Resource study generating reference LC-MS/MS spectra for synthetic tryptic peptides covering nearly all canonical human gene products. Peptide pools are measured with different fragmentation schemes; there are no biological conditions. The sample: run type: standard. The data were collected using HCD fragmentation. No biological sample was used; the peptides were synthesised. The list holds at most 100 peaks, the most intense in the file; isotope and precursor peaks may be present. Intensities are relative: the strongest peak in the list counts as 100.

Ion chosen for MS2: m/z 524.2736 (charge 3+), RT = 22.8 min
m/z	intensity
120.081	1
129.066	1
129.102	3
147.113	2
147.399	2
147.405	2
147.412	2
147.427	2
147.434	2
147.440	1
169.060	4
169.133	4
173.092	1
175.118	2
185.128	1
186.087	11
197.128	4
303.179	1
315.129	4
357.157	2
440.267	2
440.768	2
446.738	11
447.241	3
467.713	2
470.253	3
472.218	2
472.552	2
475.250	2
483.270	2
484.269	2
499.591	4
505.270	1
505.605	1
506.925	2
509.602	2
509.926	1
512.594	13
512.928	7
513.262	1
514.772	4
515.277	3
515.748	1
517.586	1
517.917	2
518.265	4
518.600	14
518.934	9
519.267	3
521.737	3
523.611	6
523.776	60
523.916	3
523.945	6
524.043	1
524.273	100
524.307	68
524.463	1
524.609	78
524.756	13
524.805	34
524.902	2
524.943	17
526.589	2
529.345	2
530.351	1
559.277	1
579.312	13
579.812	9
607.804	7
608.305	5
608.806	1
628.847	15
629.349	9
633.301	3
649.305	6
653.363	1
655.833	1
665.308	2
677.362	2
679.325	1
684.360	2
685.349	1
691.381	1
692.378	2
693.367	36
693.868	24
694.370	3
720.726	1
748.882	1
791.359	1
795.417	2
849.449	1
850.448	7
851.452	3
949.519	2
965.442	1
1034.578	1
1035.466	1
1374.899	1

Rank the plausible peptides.
- GQEVYDRGHLLQR [0.99]

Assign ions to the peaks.
175.12 -> y1; 303.18 -> y2; 529.35 -> y4; 440.27 -> y7++; 579.31 -> y9++; 628.85 -> y10++; 693.37 -> y11++; 505.27 -> y12+++; 186.09 -> b2; 315.13 -> b3; 521.74 -> b9++; 684.36 -> y11-H2O++; 748.88 -> y12-NH3++; 169.06 -> b2-NH3; 518.27 -> precursor-H2O+++; 518.60 -> precursor-NH3+++; 524.27 -> precursor+++; 505.61 -> y12+++ isotope; 518.93 -> precursor-NH3+++ isotope; 519.27 -> precursor-NH3+++ 2nd isotope; 524.61 -> precursor+++ isotope; 530.35 -> y4 isotope; 579.81 -> y9++ isotope; 629.35 -> y10++ isotope; 693.87 -> y11++ isotope; 694.37 -> y11++ 2nd isotope